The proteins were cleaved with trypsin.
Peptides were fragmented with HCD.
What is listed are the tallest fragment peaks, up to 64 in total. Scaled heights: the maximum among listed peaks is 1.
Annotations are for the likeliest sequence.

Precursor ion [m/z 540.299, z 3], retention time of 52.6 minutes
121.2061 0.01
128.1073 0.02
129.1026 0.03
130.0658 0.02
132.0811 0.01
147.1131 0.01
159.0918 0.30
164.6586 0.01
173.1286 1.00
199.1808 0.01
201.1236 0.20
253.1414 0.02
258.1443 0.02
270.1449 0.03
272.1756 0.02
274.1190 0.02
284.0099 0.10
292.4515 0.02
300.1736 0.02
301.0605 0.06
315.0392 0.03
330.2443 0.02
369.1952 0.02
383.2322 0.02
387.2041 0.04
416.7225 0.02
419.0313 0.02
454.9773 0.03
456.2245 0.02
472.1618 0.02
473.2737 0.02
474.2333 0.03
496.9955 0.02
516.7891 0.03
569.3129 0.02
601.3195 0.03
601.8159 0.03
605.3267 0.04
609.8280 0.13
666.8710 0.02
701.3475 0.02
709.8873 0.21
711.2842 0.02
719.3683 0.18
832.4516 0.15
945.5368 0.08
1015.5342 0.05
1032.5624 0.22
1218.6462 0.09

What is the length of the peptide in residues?
A total of 14 residues.

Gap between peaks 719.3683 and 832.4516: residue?
Taking the difference yields 113.0833, in agreement with leucine or isoleucine (L/I), residue mass 113.0841.

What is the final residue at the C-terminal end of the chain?
K = lysine.

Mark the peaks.
y1-H2O 129.1026
y2-NH3 2+ 130.0658
y1 147.1131
Imm-W 159.0918
a2 173.1286
b2 201.1236
y2-H2O 258.1443
b3-H2O 270.1449
internal LW-CO 272.1756
internal WS 274.1190
internal LW 300.1736
internal SLW-H2O 369.1952
b4-H2O 383.2322
internal SLW 387.2041
y8 2+ 473.2737
internal SLWS 474.2333
y9 2+ 516.7891
b5-H2O 569.3129
y10-NH3 2+ 601.3195
y10-NH3 2+ isotope 601.8159
y5 605.3267
y10 2+ 609.8280
y12 2+ 709.8873
y6 719.3683
y7 832.4516
y8 945.5368
y9-NH3 1015.5342
y9 1032.5624
y10 1218.6462

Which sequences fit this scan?
TVSLWSLINSNKEK
Match confidence: firm

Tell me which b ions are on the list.
b2.

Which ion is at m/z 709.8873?
For m/z 709.8873, the assignment is y12 2+: the last 12 residues (SLWSLINSNKEK), charge 2+.

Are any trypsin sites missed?
The sequence shows 1: after K12.

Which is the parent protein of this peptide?
Myotubularin (MTM1, Q13496), residues 495 to 508.